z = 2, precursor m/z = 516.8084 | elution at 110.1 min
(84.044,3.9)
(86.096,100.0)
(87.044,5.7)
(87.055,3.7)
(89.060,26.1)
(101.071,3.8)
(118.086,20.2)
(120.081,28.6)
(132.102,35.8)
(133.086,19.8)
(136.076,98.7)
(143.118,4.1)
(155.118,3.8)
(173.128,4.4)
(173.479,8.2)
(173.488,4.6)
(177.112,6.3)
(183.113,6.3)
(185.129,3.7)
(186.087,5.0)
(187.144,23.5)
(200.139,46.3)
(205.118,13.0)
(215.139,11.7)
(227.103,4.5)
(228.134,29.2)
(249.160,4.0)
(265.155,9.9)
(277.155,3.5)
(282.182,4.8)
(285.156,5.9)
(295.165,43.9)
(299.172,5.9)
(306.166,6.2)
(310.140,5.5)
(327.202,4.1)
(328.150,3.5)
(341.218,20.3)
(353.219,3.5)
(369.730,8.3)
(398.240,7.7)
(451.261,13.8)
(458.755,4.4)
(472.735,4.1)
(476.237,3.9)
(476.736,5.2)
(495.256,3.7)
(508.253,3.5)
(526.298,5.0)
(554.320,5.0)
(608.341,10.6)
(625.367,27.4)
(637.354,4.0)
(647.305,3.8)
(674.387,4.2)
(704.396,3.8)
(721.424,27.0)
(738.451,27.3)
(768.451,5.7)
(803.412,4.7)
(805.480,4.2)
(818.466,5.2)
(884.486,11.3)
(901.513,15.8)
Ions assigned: y1 (132.10), y2 (295.17), y7 (805.48), b2 (228.13), b3 (341.22), b5 (526.30), b6 (625.37), b7 (738.45), b8 (901.51), y2-H2O (277.16), b6-NH3 (608.34), b7-NH3 (721.42), b8-NH3 (884.49), a1 (87.06), a2 (200.14), int(IA) (185.13), int(AN) (186.09), int(ANV) (285.16), int(IAN) (299.17), int(NVL) (327.20), int(IANV) (398.24), immonium L/I (86.10), immonium Y (136.08)
Proposed peptide: NLIANVLYL (prob. 99%)
Molecular formula: C49H81N11O13 | Calculated monoisotopic mass: 1031.6015 Da | Bonds covered: 6 of 8 | From protein: Lysosomal protective protein (CTSA, P10619) | Protein positions: 118-126 | Organism: Homo sapiens

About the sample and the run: Sample origin: Homo sapiens. The sample: run type: fraction series; strain: SK-N-MC expressing HLA-A*02:01; material: cells; health: Ewing sarcoma; treatment: interferon gamma; dose: 100 IU/mL; time: 24 h; extract: HLA class I peptides (bb7.2 immunoprecipitation); fraction: 4. The spectra come from peptides that were not subjected to protease digestion. Recorded with HCD fragmentation (instrument: Orbitrap Fusion).